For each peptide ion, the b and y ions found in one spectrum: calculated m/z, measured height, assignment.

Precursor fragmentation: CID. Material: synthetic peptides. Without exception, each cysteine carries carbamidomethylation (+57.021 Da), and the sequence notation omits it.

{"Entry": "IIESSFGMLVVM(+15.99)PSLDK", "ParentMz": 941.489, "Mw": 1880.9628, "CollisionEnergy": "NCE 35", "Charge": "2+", "peak_mz": [805.412, 904.481, 559.309, 706.344, 884.947, 1323.669, 1176.633, 1205.627, 1077.565, 828.405, 1017.565, 1352.695, 978.496, 1148.605, 865.412, 1526.759, 1439.727, 462.256, 1620.838, 720.367, 375.224, 677.350, 1420.721, 603.317, 443.250, 1735.865, 530.282, 1507.754, 509.286, 1655.802, 356.218, 676.851, 262.140], "I": [9999, 9179, 8847, 8739, 6308, 6064, 4599, 3908, 3549, 3481, 3357, 2342, 2199, 1583, 1407, 1053, 1027, 957, 895, 887, 735, 721, 612, 578, 568, 553, 500, 492, 463, 357, 310, 287, 53], "ion": ["y7", "y8", "y5", "y6", "y16^2+", "b12", "b11", "y11", "b10", "y15^2+", "y9", "y12", "b9", "y10", "b8", "y14", "y13", "y4", "b15", "y13^2+", "y3", "b6", "b13", "y11^2+", "b4", "b16", "b5", "b14", "y9^2+", "y15", "b3", "y12^2+", "y2"]}

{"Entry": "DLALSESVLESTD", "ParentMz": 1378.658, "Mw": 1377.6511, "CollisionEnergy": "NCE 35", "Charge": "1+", "peak_mz": [1057.541, 928.499, 1144.573, 815.415, 1245.621, 966.426, 1263.631, 716.346, 629.314, 750.352, 1079.510, 1150.547, 879.394, 564.251, 663.320, 451.167, 413.239, 500.271], "I": [9999, 4179, 3764, 2639, 1666, 818, 652, 501, 482, 456, 436, 298, 257, 197, 150, 117, 68, 65], "ion": ["b10", "b9", "b11", "b8", "b12", "y9", "y12", "b7", "b6", "y7", "y10", "y11", "y8", "y5", "y6", "y4", "b4", "b5"]}

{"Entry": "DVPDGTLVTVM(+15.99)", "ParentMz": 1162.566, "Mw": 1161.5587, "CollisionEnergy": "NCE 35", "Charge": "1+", "peak_mz": [948.471, 997.520, 797.404, 898.452, 698.336, 465.238, 736.391, 585.251, 484.204, 578.322, 1047.539, 366.169, 679.370, 851.418, 427.182], "I": [9999, 6249, 6225, 3027, 1288, 567, 430, 319, 315, 289, 162, 109, 101, 88, 52], "ion": ["y9", "b10", "b8", "b9", "b7", "y4", "y7", "b6", "b5", "y5", "y10", "y3", "y6", "y8", "b4"]}